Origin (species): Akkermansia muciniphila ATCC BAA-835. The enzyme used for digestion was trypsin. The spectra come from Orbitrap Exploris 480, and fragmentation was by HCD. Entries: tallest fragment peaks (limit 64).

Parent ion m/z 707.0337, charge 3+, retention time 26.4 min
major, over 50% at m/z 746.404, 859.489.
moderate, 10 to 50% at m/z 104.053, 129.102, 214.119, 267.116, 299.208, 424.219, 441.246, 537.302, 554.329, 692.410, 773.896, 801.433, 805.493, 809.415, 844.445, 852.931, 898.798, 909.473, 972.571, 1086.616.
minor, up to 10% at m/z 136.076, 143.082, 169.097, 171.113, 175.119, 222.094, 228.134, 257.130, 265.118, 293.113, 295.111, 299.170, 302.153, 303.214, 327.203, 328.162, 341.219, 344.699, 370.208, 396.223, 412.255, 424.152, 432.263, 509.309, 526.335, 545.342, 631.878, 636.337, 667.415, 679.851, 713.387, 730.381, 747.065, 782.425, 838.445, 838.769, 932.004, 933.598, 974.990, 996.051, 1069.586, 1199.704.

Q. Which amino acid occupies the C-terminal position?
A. Residue: arginine (R).

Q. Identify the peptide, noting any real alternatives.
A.
* VAMLSASTSGSVPELAADRTR, very high, 99%

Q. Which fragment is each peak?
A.
  175.119 y1
  432.263 y3
  636.337 y12^2
  679.851 y13^2
  730.381 y14^2
  773.896 y15^2
  809.415 y16^2
  852.931 y17^2
  909.473 y18^2
  974.990 y19^2
  171.113 b2
  302.153 b3
  104.053 imm(M)
Another precursor seems to contribute: AAAINIIPTTTGAAK (2+), giving b2 143.082, b3 214.119, b4 327.203, b5 441.246, b6 554.329, b7 667.415, y8 746.404, y9 859.489, y10 972.571, y11 1086.616, y12 1199.704